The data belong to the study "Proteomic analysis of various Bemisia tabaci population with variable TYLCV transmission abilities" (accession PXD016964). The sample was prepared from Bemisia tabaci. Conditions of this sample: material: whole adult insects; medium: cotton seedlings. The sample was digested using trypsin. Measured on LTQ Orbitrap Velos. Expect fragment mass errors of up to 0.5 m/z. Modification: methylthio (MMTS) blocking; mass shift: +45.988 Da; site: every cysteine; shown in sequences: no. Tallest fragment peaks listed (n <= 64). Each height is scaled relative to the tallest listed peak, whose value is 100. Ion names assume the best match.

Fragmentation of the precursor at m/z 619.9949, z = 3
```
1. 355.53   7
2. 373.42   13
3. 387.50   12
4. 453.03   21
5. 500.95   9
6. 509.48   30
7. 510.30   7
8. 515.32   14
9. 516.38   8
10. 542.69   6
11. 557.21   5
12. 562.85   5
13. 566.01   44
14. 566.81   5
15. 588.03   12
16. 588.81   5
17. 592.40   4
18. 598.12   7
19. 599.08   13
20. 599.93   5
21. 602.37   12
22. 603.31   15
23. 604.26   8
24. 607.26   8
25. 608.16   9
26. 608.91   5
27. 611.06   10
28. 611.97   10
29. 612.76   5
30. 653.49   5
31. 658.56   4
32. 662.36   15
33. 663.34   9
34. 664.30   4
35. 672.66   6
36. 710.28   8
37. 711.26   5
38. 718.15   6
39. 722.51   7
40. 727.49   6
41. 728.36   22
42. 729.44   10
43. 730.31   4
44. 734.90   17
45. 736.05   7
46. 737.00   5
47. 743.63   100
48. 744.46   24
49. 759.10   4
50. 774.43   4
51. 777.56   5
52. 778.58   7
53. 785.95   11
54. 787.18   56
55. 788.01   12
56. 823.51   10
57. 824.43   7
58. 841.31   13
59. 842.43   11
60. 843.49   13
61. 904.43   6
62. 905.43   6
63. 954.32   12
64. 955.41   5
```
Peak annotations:
509.48 y8++
515.32 y4
566.01 y9++
599.08 b11++ or b6
662.36 y5
710.28 b7-H2O
711.26 b7-H2O isotope
728.36 b7
729.44 b7 isotope
743.63 y12++
785.95 b14++
787.18 y13++
841.31 b8
843.49 y14++
904.43 y7
954.32 b9
955.41 b9 isotope
Peptide candidates:
1) GDLSPEEIINQFQVLR | firm
Molecular formula: C82H132N22O27 | Error: -0.2 ppm | Share of listed intensity explained: 50% | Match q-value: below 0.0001 | Protein: Prefoldin subunit 2 (BEMITA_LOCUS7248, A0A9P0A7Q5) | Position in protein: 12-27 | Taxon: Bemisia tabaci | Measured neutral mass: 1856.963 Da